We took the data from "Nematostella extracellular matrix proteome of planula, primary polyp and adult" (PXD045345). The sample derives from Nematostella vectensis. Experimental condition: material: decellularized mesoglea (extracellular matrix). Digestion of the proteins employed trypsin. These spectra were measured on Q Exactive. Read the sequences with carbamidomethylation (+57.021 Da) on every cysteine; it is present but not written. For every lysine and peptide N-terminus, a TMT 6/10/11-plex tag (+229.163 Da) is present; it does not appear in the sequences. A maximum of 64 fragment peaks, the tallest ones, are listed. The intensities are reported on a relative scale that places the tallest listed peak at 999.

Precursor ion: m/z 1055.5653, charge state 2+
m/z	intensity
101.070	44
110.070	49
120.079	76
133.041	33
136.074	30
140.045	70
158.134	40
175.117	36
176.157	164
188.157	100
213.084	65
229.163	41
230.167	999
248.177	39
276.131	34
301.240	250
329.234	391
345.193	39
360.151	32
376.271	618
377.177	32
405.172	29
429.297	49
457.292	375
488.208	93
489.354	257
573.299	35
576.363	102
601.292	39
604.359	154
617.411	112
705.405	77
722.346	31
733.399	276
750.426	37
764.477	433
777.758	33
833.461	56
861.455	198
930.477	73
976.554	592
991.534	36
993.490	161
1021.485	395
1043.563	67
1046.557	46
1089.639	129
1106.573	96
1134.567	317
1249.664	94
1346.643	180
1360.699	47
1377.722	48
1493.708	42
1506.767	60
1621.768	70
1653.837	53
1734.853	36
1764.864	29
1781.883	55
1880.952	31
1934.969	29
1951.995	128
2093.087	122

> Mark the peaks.
- y1+ +K, 376.271
- y2+ +I, 489.354
- y3+ +Q, 617.411
- y4+ +F, 764.477
- y6+ +PD, 976.554
- y7+ +L, 1089.639
- y8+ +C, 1249.664
- y9+ +Q, 1377.722
- y10+ +E, 1506.767
- y11+ +F, 1653.837
- y12+ +Q, 1781.883
- b1+ +V, 329.234
- b2+ +Q, 457.292
- b3+ +F, 604.359
- b4+ +E, 733.399
- b5+ +Q, 861.455
- b6+ +C, 1021.485
- b7+ +L, 1134.567
- b9+ +PD, 1346.643
- b10+ +F, 1493.708
- b11+ +Q, 1621.768
- b12+ +I, 1734.853
- y9-NH3+, 1360.699
- y12-NH3+, 1764.864
- a1+, 301.240
- a2+, 429.297
- a3+, 576.363
- a4+, 705.405
- a5+, 833.461
- a6+, 993.490
- a7+, 1106.573
- precursor-H2O++, 1046.557
- int. PD, 213.084
- int. QF, 276.131
- int. PDF, 360.151
- int. QFE, 405.172
- int. PDFQ, 488.208
- int. PDFQI, 601.292
- Imm-Q, 101.070
- Imm-F, 120.079
- Imm-C(cam), 133.041
- intact tag, 230.167

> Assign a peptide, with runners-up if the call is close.
VQFEQCLPDFQIK
Confidence: firm

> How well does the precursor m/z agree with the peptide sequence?
Theoretical m/z = 1055.5740, thus error = -8.2 ppm.